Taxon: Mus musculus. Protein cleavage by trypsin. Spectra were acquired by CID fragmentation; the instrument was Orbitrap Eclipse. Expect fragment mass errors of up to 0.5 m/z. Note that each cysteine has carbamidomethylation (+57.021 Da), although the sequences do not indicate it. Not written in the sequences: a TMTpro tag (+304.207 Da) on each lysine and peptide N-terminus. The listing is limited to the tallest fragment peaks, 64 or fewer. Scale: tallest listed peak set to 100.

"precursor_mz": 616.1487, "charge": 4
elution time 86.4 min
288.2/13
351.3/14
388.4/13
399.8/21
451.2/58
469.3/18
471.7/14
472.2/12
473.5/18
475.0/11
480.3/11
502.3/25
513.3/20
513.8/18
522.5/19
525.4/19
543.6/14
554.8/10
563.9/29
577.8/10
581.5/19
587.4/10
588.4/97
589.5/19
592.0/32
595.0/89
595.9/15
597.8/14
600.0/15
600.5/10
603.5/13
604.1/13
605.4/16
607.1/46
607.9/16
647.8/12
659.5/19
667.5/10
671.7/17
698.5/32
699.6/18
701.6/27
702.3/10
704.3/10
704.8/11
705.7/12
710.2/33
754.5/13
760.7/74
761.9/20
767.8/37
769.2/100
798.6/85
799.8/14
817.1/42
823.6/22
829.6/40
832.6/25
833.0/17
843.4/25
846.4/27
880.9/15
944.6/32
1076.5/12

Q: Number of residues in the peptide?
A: Length: 14 residues.

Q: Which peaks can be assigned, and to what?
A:
- y1 +K, 451.2
- y4 +PIH, 798.6
- y4++, 399.8
- y6++ +SK, 659.5
- y7++ +T, 710.2
- y8++ +T, 760.7
- y9++ +I, 817.1
- b5, 829.6
- b7++ +IT, 522.5
- b10++ +TSK, 832.6
- b10-H2O++, 823.6
- y3++ or b4++, 351.3
- y2 or b3, 588.4
- y4 isotope, 799.8

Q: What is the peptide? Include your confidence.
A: LGLIQITTSKPIHK 99%

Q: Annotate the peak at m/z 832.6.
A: Ion: b10++. m/z: 832.6. Corresponds to the first 10 residues (LGLIQITTSK), charge 2+.

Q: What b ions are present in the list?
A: b5, b7 and b10.

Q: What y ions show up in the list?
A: y1, y4, y6, y7, y8 and y9.

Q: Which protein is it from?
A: BBSome complex member BBS7 (Bbs7, Q8K2G4), residues 216 to 229.